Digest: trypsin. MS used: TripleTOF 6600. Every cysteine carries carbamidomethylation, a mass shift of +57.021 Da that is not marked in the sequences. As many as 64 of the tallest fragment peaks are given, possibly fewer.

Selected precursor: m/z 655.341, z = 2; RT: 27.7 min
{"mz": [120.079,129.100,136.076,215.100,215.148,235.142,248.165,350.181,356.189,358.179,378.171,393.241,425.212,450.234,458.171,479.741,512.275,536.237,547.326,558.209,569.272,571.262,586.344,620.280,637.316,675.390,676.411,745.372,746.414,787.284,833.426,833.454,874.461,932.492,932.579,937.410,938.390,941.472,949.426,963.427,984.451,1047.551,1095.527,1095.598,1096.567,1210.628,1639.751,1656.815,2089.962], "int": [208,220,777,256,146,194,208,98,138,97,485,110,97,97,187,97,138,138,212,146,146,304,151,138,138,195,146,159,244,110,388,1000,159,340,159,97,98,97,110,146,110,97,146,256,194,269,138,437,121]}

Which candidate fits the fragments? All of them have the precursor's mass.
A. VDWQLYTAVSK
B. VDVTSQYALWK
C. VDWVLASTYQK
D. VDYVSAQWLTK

D

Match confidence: 99%
Matched peaks:
833.454	y7
136.076	Y immonium
378.171	b3
1210.628	y10
215.100	b2
1095.598	y9
746.414	y6
547.326	y4
248.165	y2
675.390	y5
745.372	b7-H2O
949.426	b8